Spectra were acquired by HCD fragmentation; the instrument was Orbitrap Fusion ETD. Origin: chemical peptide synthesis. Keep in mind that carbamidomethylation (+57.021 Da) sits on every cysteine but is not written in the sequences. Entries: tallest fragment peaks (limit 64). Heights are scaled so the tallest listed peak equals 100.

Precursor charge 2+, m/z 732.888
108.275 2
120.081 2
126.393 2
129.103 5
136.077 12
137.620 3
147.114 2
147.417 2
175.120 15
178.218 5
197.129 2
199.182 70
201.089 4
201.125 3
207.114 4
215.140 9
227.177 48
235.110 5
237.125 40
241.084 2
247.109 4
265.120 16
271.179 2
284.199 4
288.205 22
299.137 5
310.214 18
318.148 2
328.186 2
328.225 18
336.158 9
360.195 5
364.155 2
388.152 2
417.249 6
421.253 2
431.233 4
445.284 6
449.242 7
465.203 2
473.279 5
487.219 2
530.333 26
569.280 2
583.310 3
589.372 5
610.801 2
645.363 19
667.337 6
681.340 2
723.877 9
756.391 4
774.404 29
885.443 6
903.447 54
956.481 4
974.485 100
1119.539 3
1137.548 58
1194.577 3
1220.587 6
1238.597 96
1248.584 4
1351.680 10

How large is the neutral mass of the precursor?
1463.761 Da, calculated as (m/z − 1.00728) × 2.

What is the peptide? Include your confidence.
ILTYAEEDLELR
How sure: very strong

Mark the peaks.
136.077 → Y immonium
175.120 → y1
197.129 → int(LT-H2O)
199.182 → a2
201.089 → int(AE)
207.114 → int(YA-CO)
215.140 → int(LT)
227.177 → b2
235.110 → int(YA)
237.125 → int(TY-CO)
247.109 → int(TY-H2O)
265.120 → int(TY)
271.179 → y2-NH3
288.205 → y2
310.214 → b3-H2O
318.148 → int(TYA-H2O)
328.225 → b3
336.158 → int(TYA)
364.155 → int(YAE)
417.249 → y3
449.242 → int(LTYA)
465.203 → int(TYAE)
473.279 → b4-H2O
530.333 → y4
569.280 → y9²⁺
610.801 → y10-H2O²⁺
645.363 → y5
667.337 → y11-H2O²⁺
723.877 → prec-H2O²⁺
756.391 → y6-H2O
774.404 → y6
885.443 → y7-H2O
903.447 → y7
956.481 → y8-H2O
974.485 → y8
1119.539 → y9-H2O
1137.548 → y9
1220.587 → y10-H2O
1238.597 → y10
1351.680 → y11

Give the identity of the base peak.
m/z 974.485 is identified as y8, representing the last 8 residues (AEEDLELR), charge 1+.

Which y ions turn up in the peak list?
y1, y2, y3, y4, y5, y6, y7, y8, y9, y10 and y11.

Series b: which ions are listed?
b2 and b3.